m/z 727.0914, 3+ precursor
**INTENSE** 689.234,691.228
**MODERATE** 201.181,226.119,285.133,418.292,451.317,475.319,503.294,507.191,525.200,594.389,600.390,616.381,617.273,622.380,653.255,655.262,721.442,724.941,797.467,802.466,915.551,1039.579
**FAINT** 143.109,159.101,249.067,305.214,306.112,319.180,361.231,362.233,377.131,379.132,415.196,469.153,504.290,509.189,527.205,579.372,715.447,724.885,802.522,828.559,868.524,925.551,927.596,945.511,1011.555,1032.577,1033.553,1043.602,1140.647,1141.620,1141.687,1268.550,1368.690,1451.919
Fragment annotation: 305.214 -> whole tag; 362.233 -> b1; 475.319 -> b2; 503.294 -> y5; 594.389 -> a3; 616.381 -> y6; 622.380 -> b3; 715.447 -> y7; 721.442 -> b4; 802.466 -> y8; 868.524 -> b5; 915.551 -> y9; 925.551 -> b6; 1039.579 -> b7; 1043.602 -> y10
Putative peptide: (+304.21)-GIFVFGNPQLSVIALGSR [very strong]
Precursor error: +2.6 ppm
Source protein: Sphingosine-1-phosphate lyase 1 (SGPL1, O95470)
Position in protein: 439-456
Protein's organism: Homo sapiens

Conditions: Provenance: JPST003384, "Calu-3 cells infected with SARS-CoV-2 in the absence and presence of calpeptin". The sample was obtained from Homo sapiens. Protease used: trypsin. Which instrument? TripleTOF 5600.